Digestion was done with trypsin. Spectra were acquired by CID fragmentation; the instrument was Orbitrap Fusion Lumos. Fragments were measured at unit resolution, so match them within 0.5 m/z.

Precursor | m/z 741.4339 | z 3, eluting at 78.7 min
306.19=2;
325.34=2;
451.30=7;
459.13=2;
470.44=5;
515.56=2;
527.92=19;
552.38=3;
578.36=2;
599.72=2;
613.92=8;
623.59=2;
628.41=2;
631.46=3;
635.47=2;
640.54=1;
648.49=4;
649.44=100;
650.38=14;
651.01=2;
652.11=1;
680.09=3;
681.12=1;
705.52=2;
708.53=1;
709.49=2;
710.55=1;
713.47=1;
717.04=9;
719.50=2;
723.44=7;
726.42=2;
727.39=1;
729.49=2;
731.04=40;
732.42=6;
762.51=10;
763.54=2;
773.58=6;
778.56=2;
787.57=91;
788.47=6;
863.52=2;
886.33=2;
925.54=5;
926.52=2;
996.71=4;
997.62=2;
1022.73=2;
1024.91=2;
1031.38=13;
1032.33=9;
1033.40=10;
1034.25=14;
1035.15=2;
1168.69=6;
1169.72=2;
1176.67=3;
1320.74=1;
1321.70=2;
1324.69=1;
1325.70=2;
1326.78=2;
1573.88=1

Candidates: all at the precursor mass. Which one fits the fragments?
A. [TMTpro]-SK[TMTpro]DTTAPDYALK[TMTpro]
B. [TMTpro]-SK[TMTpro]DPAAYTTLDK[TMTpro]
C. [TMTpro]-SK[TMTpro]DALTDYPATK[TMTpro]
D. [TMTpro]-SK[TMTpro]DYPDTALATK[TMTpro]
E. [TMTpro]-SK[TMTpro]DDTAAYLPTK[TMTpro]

The answer is [TMTpro]-SK[TMTpro]DDTAAYLPTK[TMTpro], option E. b and y ion matches: 4 for A, 3 for B, 5 for C, 6 for D and 16 for E.

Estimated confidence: secure
Marked peaks: y3++ at 325.34, y1 at 451.30, b3++ at 470.44, b4++ at 527.92, y2 at 552.38, b5++ at 578.36, b6++ at 613.92, y3-H2O at 631.46, y3 at 649.44, y3 M+1 at 650.38, b8++ at 731.04, y4 at 762.51, y4 M+1 at 763.54, b9-H2O++ at 778.56, b9++ at 787.57, y5 at 925.54, y5 M+1 at 926.52, y6 at 996.71, y6 M+1 at 997.62, y8 at 1168.69, y8 M+1 at 1169.72, b9 at 1573.88